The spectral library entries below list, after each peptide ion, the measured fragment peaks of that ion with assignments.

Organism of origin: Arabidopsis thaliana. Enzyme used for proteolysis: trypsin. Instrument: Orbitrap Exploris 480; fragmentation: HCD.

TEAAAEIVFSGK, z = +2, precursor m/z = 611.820
120.081 10 imm F
129.103 22 y1-H2O
130.087 6 y1-NH3
136.076 25
140.071 17
141.103 9
143.082 9 int. AA
147.113 10 y1
168.066 11
169.098 12
173.093 6 int. EA-CO
175.120 7
185.093 15
199.181 9
201.088 13 int. EA
203.103 95 a2
204.135 9 y2
214.119 7 int. AAA
227.292 19
231.098 100 b2
272.124 10 int. EAA
284.125 18 b3-H2O
291.167 27 y3
302.135 43 b3
314.172 6 int. AEI
325.151 6
343.163 9 int. EAAA
373.173 11 b4
385.209 8 int. AAEI
413.241 6 int. AEIV
438.236 47 y4
456.247 12
537.304 27 y5
595.276 7
650.390 23 y6
748.355 7
779.432 30 y7
850.469 41 y8
921.507 39 y9
992.544 62 y10
ID confidence: 99%

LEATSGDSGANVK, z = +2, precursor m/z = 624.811
129.103 11 y1-H2O
130.086 4 y1-NH3
145.098 9 int. AT-CO
147.113 8 y1
173.093 16 int. AT
193.109 6
197.129 5
201.087 5 int. EA
215.140 94 a2
227.291 22
227.306 5
242.114 4
243.134 100 b2
269.106 4
284.126 5
314.172 19 b3
343.198 5 y3-NH3
360.224 12 y3
415.220 4 b4
429.211 4
431.263 7 y4
488.285 11 y5
494.739 6 y11-H2O 2+
575.316 29 y6
629.255 4
690.273 5
690.338 11 y7
747.365 41 y8
761.309 5
816.390 4 y9-H2O
834.396 66 y9
834.489 4
860.379 4
893.460 5
935.445 45 y10
988.474 10 y11-H2O
989.460 6 y11-NH3
1006.482 71 y11
1117.517 6 y12-H2O
1135.521 15 y12
ID confidence: 90%

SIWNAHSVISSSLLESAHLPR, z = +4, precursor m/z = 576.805
128.107 4
136.076 3
159.092 17 imm W
173.129 100 a2
175.120 4 y1
201.124 13 b2
227.299 12
244.094 3
261.662 4 y4 2+
272.173 11 y2
301.130 4 int. WN
385.257 7 y3
396.213 3 y7-H2O 2+
405.217 4 y7 2+
461.760 8 y8 2+
517.247 3
522.316 9 y4
593.353 6 y5
596.328 3 y11-H2O 2+
616.369 3
640.347 3
648.852 5 y12 2+
680.386 18 y6
695.328 4
702.035 7 y19 3+
705.393 3 y13 2+
791.413 3 y7-H2O
798.443 4 y15 2+
808.413 3
809.427 28 y7
877.432 3 b8-H2O
895.443 3 b8
922.514 15 y8
1033.491 3
1035.600 4 y9
1051.499 6
1069.515 3
1164.581 4 b11-H2O
1182.598 3 b11
1296.697 4 y12
ID confidence: 90%

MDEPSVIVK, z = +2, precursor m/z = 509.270
129.102 35 y1-H2O
130.087 24 y1-NH3
147.113 51 y1
173.129 20
175.120 23
185.093 33 int. PS
185.166 20 int. VI-CO
190.998 14
193.955 16
201.070 30
203.103 39
213.161 17 int. VI
219.081 42 a2
227.288 80
227.305 67
239.139 16
246.183 20 y2
247.075 90 b2
284.162 21 int. PSV
321.714 22 y6 2+
335.883 14
359.266 31 y3
377.187 16
395.193 16
397.245 37 int. PSVI
472.196 15
496.314 24 int. PSVIV
545.369 20 y5
642.420 100 y6
753.453 21 y7-H2O
771.467 34 y7
786.477 23
853.702 15
886.492 97 y8
963.687 15
1026.906 16
1052.953 17
ID confidence: 99%

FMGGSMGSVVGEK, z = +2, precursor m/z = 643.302
120.081 56 imm F
129.103 8 y1-H2O
130.087 3 y1-NH3
136.076 4
143.118 3
147.113 8 y1
158.097 5
172.073 3
189.070 4 int. MG
202.083 3 int. GGS
203.119 100
217.083 5
226.120 3
227.293 9
231.114 6
234.124 4
249.124 5
251.122 88 a2
279.117 12 b2
315.113 3
316.151 2 y3-NH3
333.123 3 int. MGGS
333.178 20 y3
336.139 4 b3
432.247 20 y4
531.315 6 y5
540.225 3
558.235 6
576.246 4
618.346 6 y6
657.303 4
675.371 24 y7
732.345 2
806.411 12 y8
871.466 3
893.445 10 y9
950.463 13 y10
989.474 8 y11-H2O
1007.486 90 y11
1138.527 11 y12
ID confidence: 99%